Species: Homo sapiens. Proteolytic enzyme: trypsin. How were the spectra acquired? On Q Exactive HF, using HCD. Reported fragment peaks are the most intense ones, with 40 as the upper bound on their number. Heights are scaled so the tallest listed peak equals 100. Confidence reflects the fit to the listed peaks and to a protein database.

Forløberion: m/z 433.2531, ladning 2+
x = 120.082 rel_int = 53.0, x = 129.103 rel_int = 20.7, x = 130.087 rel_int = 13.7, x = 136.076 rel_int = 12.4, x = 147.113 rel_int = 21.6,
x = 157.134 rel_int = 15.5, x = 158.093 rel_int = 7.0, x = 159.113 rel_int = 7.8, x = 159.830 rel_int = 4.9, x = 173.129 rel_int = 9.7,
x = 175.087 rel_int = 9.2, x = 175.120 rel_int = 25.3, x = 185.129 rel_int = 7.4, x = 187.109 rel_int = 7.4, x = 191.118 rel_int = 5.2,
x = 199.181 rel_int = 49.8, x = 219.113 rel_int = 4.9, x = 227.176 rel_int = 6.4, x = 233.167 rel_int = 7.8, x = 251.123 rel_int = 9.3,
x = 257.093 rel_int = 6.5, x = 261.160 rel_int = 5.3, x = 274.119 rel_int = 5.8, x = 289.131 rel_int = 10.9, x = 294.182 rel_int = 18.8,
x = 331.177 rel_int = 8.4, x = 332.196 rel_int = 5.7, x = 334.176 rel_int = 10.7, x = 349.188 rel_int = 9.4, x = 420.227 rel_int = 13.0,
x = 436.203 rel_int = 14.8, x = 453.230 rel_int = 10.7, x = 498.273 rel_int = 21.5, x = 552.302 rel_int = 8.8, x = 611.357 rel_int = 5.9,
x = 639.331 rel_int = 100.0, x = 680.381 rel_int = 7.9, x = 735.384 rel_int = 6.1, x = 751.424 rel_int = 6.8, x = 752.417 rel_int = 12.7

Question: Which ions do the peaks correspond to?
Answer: imm F at 120.082; y1-NH3+ at 158.093; internal SV-CO at 159.113; y1+ at 175.120; internal SV at 187.109; a2+ at 199.181; b2+ at 227.176; y2-NH3+ at 289.131; internal SVF at 334.176; y3-NH3+ at 436.203; y3+ at 453.230; y4+ at 552.302; y5+ at 639.331; y6-NH3+ at 735.384; y6+ at 752.417

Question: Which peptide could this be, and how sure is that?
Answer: LISVFMR, probability 0.99

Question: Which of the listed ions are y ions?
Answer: y1, y3, y4, y5 and y6.

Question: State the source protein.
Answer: Transformation/transcription domain-associated protein (TRRAP, Q9Y4A5), residues 2289 to 2295.